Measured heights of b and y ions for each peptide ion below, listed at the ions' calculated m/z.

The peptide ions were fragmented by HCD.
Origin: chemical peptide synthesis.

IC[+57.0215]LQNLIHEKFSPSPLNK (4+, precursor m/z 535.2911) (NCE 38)
147.113; 66% <y1>
261.156; 70% <y2>
274.122; 74% <b2>
328.192; 23% <y6++>
374.240; 12% <y3>
471.293; 100% <y4>
515.265; 14% <b4>
558.325; 19% <y5>
622.348; 10% <y16+++>
629.308; 43% <b5>
642.341; 33% <y11++>
655.377; 48% <y6>
698.874; 14% <b11++>
698.883; 14% <y12++>
742.390; 42% <b12++>
742.392; 42% <b6>
812.446; 26% <y14++>
876.476; 16% <y15++>
889.478; 22% <y8>
1017.573; 16% <y9>
1146.615; 17% <y10>
1283.674; 12% <y11>

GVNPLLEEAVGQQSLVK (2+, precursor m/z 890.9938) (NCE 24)
147.113; 11% <y1>
157.097; 6% <b2>
246.181; 11% <y2>
271.140; 13% <b3>
359.265; 7% <y3>
368.193; 9% <b4>
446.297; 13% <y4>
481.277; 9% <b5>
574.356; 11% <y5>
594.361; 24% <b6>
702.414; 10% <y6>
723.404; 13% <b7>
755.927; 100% <y14++>
759.436; 73% <y7>
812.949; 17% <y15++>
852.446; 12% <b8>
858.504; 34% <y8>
923.483; 18% <b9>
929.541; 33% <y9>
1022.552; 20% <b10>
1058.584; 39% <y10>
1079.573; 5% <b11>
1187.627; 68% <y11>
1207.632; 4% <b12>
1300.711; 34% <y12>
1335.690; 5% <b13>
1413.795; 5% <y13>
1510.848; 19% <y14>
1535.806; 4% <b15>
1634.875; 4% <b16>

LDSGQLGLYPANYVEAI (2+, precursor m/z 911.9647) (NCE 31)
132.102; 69% <y1>
203.139; 53% <y2>
229.118; 52% <b2>
316.150; 7% <b3>
332.182; 13% <y3>
373.172; 6% <b4>
431.250; 4% <y4>
501.230; 53% <b5>
594.313; 3% <y5>
614.314; 38% <b6>
671.336; 49% <b7>
784.420; 57% <b8>
876.446; 60% <y8>
947.483; 100% <b9>
1039.510; 33% <y9>
1115.573; 17% <b11>
1229.616; 59% <b12>
1392.679; 32% <b13>

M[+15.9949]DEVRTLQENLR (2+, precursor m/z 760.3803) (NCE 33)
175.119; 22% <y1>
263.070; 6% <b2>
288.203; 4% <y2>
392.112; 7% <b3>
402.246; 16% <y3>
515.294; 1% <y8++>
531.289; 7% <y4>
559.761; 1% <b9++>
564.828; 65% <y9++>
629.349; 100% <y10++>
647.282; 2% <b5>
659.347; 11% <y5>
686.863; 15% <y11++>
772.431; 10% <y6>
873.479; 24% <y7>
989.472; 2% <b8>
1118.515; 2% <b9>
1232.558; 5% <b10>

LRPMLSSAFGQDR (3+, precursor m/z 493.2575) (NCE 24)
175.119; 5% <y1>
238.117; 1% <y4++>
270.192; 4% <b2>
290.146; 4% <y2>
306.189; 9% <b5++>
311.651; 30% <y5++>
347.169; 5% <y6++>
349.705; 10% <b6++>
390.685; 2% <y7++>
393.221; 4% <b7++>
418.204; 10% <y3>
428.739; 7% <b8++>
434.201; 1% <y8++>
475.226; 100% <y4>
498.286; 17% <b4>
502.273; 5% <b9++>
611.370; 25% <b5>
622.294; 96% <y5>
682.841; 1% <y12++>
693.331; 19% <y6>
698.402; 16% <b6>
780.363; 12% <y7>
785.434; 22% <b7>
856.471; 43% <b8>
867.396; 9% <y8>
1003.539; 1% <b9>

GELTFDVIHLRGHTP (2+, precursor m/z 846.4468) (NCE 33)
116.071; 10% <y1>
187.071; 38% <b2>
217.118; 19% <y2>
300.155; 37% <b3>
401.203; 35% <b4>
409.225; 4% <y7++>
567.300; 27% <y5>
572.815; 4% <y10++>
641.351; 4% <b11++>
646.349; 14% <y11++>
663.298; 15% <b6>
680.384; 39% <y6>
696.873; 15% <y12++>
738.391; 40% <b13++>
753.415; 18% <y13++>
762.367; 13% <b7>
788.915; 41% <b14++>
817.443; 100% <y7>
930.527; 64% <y8>
1012.510; 16% <b9>
1029.595; 41% <y9>
1125.594; 9% <b10>
1144.622; 57% <y10>
1281.695; 10% <b11>
1291.691; 44% <y11>
1338.716; 6% <b12>
1392.738; 22% <y12>
1475.775; 7% <b13>

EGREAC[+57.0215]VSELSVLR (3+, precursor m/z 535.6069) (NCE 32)
175.119; 19% <y1>
187.071; 1% <b2>
237.655; 1% <y4++>
288.203; 15% <y2>
294.197; 2% <y5++>
343.172; 2% <b3>
352.145; 16% <b6++>
387.271; 18% <y3>
401.679; 4% <b7++>
402.235; 1% <y7++>
445.195; 6% <b8++>
472.215; 2% <b4>
474.303; 100% <y4>
509.717; 2% <b9++>
543.252; 15% <b5>
587.388; 80% <y5>
703.283; 59% <b6>
709.875; 1% <y12++>
716.430; 52% <y6>
738.385; 2% <y13++>
802.351; 21% <b7>
803.462; 84% <y7>
889.383; 9% <b8>
902.531; 8% <y8>
1018.426; 24% <b9>
1131.510; 1% <b10>

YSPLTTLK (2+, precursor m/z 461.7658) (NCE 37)
147.113; 51% <y1>
251.103; 30% <b2>
260.197; 41% <y2>
288.192; 2% <y5++>
336.718; 62% <y6++>
361.245; 44% <y3>
462.292; 100% <y4>
575.376; 68% <y5>
672.429; 82% <y6>
759.461; 18% <y7>